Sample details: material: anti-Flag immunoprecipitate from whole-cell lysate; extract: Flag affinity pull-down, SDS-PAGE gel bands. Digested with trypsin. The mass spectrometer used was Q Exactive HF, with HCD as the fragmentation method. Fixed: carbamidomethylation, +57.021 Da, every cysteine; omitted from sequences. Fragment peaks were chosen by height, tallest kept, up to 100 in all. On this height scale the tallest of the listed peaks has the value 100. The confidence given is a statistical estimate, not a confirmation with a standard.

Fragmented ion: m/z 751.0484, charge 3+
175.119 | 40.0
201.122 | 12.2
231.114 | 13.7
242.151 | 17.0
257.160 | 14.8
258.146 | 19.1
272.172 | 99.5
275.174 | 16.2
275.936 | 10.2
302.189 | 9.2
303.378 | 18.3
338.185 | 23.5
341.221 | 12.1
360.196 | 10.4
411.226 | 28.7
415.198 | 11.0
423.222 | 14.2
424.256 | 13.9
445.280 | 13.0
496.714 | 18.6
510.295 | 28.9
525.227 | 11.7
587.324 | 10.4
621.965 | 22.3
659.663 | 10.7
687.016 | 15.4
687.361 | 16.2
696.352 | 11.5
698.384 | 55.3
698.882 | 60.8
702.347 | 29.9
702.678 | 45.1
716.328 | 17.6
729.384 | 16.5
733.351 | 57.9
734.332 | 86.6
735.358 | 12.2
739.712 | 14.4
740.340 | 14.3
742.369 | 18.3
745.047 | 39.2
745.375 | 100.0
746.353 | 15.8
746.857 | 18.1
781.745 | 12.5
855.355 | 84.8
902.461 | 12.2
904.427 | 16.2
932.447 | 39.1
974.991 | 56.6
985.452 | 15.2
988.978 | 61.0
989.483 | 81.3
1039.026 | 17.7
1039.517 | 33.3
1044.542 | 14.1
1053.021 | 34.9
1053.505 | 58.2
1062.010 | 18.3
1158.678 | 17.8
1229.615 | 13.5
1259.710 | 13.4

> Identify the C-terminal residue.
Lysine, written K.

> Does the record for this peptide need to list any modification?
No, none to report.

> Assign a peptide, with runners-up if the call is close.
{"REESTHDHTIERPAFGIQK": "99%"}

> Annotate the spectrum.
745.375 (prec-NH3^3+), 855.355 (b7), 989.483 (b17^2+ isotope), 988.978 (b17^2+), 698.882 (y12^2+), 974.991 (y17-NH3^2+), 745.047 (prec-H2O^3+), 932.447 (b16^2+), 1053.021 (b18^2+), 1039.517 (y18-NH3^2+), 258.146 (y2-NH3), 496.714 (b8^2+), 746.857 (b12^2+ isotope), 1158.678 (y10), 1039.026 (y18-H2O^2+), 275.174 (y2), 746.353 (b12^2+), 257.160 (y2-H2O), 740.340 (b6), 1259.710 (y11), 445.280 (y4), 415.198 (b3)

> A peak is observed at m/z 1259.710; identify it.
Assignment for m/z 1259.710: y11, i.e. the last 11 residues (TIERPAFGIQK), charge 1+.

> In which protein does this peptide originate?
RNA-binding protein 6 (RBM6, P78332), residues 313 to 331.

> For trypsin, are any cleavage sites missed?
1 (after R1).

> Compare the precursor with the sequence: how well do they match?
Against the calculated m/z of 751.0453, the error is +4.1 ppm.